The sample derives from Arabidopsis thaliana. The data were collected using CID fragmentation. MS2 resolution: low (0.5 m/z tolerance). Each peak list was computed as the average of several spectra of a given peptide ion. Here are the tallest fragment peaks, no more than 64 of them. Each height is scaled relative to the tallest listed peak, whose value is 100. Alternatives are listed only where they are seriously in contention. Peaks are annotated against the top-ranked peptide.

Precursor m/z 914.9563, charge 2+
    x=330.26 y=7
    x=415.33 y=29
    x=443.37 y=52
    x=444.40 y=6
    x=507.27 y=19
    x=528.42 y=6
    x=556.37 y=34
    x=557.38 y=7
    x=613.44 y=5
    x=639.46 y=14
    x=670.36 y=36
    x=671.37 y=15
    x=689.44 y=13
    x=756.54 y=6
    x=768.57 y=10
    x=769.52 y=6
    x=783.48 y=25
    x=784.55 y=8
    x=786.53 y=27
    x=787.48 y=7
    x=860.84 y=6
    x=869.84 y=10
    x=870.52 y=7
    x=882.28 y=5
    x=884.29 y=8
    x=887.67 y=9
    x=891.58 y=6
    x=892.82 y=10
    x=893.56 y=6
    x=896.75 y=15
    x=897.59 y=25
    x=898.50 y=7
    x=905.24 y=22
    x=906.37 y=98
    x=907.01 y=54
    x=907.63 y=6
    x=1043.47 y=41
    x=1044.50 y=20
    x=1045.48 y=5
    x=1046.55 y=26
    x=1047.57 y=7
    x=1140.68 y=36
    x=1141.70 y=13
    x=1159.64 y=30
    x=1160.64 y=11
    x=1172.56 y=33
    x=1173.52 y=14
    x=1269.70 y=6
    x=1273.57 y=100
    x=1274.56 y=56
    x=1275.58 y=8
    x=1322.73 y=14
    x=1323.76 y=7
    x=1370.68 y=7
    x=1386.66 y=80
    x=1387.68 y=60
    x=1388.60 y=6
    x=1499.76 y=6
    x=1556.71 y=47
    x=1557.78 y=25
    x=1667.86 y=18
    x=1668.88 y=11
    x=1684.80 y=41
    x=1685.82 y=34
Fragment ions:
y4 507.27
y5 +Y 670.36
y6 +L 783.48
y8 +EM 1043.47
y9 +E 1172.56
y10 +T 1273.57
y11 +I 1386.66
y12 +I 1499.76
y13 +G 1556.71
b2 +[+144.1021]-QG 330.26
b3 +I 443.37
b4 +I 556.37
b6 +TE 786.53
b8 +EM 1046.55
b9 +L 1159.64
b10 +Y 1322.73
b5-H2O 639.46
b6-H2O 768.57
b7-H2O 897.59
a3 415.33
a4 528.42
parent-H2O^2 906.37
b3 isotope 444.40
b4 isotope 557.38
y5 isotope 671.37
y6 isotope 784.55
b6 isotope 787.48
y8 isotope 1044.50
b8 isotope 1047.57
b9 isotope 1160.64
y9 isotope 1173.52
y10 isotope 1274.56
b10 isotope 1323.76
y11 isotope 1387.68
y13 isotope 1557.78
Matches:
#1 [+144.1021]-QGIITEEMLYC[+57.0215]ATR (99%)
Mods: an iTRAQ 4-plex tag on the N-terminus and carbamidomethylation on C11
Molecular formula: C75[13C]3H129N20[15N]O25S2
Protein's organism: Arabidopsis thaliana
Residues whose order the peaks leave open: E7-M8, C11-R14